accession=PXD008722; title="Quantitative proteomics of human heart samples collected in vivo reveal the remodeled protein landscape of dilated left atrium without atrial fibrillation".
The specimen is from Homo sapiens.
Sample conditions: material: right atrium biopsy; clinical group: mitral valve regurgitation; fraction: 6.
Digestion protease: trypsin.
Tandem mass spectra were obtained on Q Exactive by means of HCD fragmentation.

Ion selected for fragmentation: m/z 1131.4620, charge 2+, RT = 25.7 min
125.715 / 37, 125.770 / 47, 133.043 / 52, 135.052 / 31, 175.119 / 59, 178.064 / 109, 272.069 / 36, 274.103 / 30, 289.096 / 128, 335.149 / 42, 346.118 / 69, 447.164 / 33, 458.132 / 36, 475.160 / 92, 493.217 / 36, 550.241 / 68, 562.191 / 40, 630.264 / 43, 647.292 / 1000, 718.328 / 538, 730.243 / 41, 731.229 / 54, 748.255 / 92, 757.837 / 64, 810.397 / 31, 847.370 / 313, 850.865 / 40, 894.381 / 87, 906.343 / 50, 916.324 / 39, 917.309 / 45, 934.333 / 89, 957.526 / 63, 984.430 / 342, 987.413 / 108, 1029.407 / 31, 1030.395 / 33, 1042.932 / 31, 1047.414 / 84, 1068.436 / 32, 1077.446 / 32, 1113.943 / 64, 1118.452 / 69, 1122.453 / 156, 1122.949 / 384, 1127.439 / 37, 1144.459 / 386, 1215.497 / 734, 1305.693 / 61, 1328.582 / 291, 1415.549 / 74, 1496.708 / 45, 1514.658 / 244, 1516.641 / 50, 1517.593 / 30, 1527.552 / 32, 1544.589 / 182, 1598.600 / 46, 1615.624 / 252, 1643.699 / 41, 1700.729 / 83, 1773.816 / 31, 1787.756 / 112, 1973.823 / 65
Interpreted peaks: y1 at 175.119, y2 at 335.149, y4 at 493.217, y5 at 550.241, y6 at 647.292, y7 at 718.328, y8 at 847.370, y9 at 984.430, y10 at 1144.459, y11 at 1215.497, y12 at 1328.582, y13 at 1514.658, y13++ at 757.837, y14 at 1643.699, y15 at 1700.729, y15++ at 850.865, y16 at 1787.756, y16++ at 894.381, y18 at 1973.823, y18++ at 987.413, b2 at 289.096, b3 at 346.118, b4 at 475.160, b5 at 562.191, b7 at 748.255, b8 at 934.333, b9 at 1047.414, b10 at 1118.452, b12 at 1415.549, b13 at 1544.589, b14 at 1615.624, y6-NH3 at 630.264, y10-NH3 at 1127.439, y19-NH3++ at 1042.932, b2-NH3 at 272.069, b4-NH3 at 458.132, b7-H2O at 730.243, b7-NH3 at 731.229, b8-H2O at 916.324, b8-NH3 at 917.309, b9-H2O at 1029.407, b9-NH3 at 1030.395, b13-NH3 at 1527.552, b14-NH3 at 1598.600, a1 at 133.043, a4 at 447.164, a8 at 906.343, p-H2O++ at 1122.453, p-NH3++ at 1122.949, internal GES at 274.103
ID: C[+57.0215]QGESGEWIAC[+57.0215]HEAPGGTC[+57.0215]R (99%)
Formula: C90H136N30O33S3 | Theoretical neutral mass: 2260.9048 Da | Precursor mass error: +2.0 ppm | Residues the ladder does not order: C1-Q2, G17-T18